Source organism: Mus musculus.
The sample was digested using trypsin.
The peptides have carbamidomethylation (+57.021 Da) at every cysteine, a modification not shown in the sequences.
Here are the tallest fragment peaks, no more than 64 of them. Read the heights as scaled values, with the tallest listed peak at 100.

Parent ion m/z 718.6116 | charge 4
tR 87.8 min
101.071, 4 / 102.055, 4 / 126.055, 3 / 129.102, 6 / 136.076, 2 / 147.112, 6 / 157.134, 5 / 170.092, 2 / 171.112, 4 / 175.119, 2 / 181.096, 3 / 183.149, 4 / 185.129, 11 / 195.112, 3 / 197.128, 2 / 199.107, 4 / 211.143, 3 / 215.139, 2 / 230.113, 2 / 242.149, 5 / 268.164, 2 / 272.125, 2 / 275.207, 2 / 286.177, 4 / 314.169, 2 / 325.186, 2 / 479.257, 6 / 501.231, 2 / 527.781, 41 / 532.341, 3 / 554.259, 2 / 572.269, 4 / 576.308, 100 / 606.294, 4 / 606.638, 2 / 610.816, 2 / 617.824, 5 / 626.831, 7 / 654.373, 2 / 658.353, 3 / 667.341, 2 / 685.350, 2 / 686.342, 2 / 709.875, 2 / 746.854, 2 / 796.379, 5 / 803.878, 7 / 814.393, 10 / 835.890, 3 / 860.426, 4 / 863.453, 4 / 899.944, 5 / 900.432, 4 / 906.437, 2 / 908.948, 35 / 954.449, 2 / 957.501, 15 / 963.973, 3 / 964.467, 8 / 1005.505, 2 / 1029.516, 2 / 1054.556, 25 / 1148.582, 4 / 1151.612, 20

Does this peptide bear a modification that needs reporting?
No reportable modification.

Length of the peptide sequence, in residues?
It has 26 residues.

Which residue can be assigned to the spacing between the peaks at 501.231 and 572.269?
The separation is 71.038, consistent with alanine (A) at residue mass 71.037.

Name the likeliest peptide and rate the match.
* TQDGVALEIQPLNSQEGLDSEDKEKK, probability 99%

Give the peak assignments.
mz,ion
101.07,imm Q
102.06,imm E
129.10,y1-H2O
147.11,y1
230.11,b2
272.13,internal-DGV
275.21,y2
314.17,internal-ALE
325.19,internal-PLN
501.23,b5
532.34,y4
554.26,b6-H2O
572.27,b6
606.29,y16(3+)
667.34,b7-H2O
685.35,b7
746.85,y13(2+)
796.38,b8-H2O
803.88,y14(2+)
814.39,b8
860.43,y15(2+)
863.45,y7
899.94,y16-H2O(2+)
900.43,y16-NH3(2+)
908.95,y16(2+)
963.97,y17-H2O(2+)
964.47,y17-NH3(2+)
1029.52,y18(2+)
1148.58,y10

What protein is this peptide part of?
Plasma membrane calcium-transporting ATPase 4 (Atp2b4, Q6Q477), residues 316 to 341.

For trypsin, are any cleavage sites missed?
2 altogether: after K23 and K25.

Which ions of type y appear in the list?
y1, y2, y4, y7, y10, y13, y14, y15, y16 and y18.

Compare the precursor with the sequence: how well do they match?
The mass error is +1.0 ppm, as the calculated m/z is 718.6109.